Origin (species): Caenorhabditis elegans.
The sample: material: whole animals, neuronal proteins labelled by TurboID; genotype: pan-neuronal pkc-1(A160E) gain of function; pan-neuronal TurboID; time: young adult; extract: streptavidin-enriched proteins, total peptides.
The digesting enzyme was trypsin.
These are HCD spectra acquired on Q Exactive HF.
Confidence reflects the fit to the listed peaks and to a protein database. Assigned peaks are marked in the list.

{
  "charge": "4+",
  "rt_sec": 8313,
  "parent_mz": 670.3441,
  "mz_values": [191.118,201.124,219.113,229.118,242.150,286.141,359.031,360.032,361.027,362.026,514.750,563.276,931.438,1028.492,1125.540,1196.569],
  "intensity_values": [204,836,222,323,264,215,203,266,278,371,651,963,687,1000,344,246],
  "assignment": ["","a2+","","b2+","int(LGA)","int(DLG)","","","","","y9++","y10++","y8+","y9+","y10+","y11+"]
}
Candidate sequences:
#1 IDLGAVIEEWKDIAPPPDDKEAEK: 60%